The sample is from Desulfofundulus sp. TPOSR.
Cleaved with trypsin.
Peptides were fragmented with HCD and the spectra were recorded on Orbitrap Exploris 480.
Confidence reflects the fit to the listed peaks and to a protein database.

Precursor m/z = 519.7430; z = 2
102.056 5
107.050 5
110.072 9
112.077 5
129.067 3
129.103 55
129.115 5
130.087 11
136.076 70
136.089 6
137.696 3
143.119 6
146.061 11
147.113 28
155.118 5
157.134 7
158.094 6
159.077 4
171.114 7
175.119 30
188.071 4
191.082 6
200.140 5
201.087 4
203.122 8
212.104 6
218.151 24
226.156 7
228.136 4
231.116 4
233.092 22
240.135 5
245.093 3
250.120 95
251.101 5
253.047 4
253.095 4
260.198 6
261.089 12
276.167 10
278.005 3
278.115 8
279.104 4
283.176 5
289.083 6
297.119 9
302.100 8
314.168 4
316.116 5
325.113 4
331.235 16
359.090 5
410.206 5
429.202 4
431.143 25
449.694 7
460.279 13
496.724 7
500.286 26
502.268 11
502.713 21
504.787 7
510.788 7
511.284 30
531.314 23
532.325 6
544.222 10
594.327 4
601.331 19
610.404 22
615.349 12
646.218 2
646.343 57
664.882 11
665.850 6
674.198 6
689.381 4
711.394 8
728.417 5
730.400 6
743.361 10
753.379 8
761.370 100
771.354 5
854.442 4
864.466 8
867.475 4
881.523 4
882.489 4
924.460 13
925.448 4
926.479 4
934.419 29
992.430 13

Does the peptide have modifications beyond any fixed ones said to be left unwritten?
Nope.

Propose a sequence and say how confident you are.
NYDDAELAK (99%)

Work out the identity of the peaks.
{"y1 +K": 147.113, "y2 +A": 218.151, "y3 +L": 331.235, "y4 +E": 460.279, "y5 +A": 531.314, "y6 +D": 646.343, "y7 +D": 761.370, "b2 +NY": 278.115, "y1-H2O": 129.103, "y1-NH3": 130.087, "y2-H2O": 200.140, "y7-H2O": 743.361, "b2-NH3": 261.089, "a2": 250.120, "int(DDA)": 302.100, "int(DAE)": 316.116, "int(DAEL)": 429.202, "int(DDAE)": 431.143, "imm E": 102.056, "imm Y": 136.076}

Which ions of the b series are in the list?
b2.

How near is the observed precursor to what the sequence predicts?
The error is +4.7 ppm relative to the theoretical m/z of 519.7406.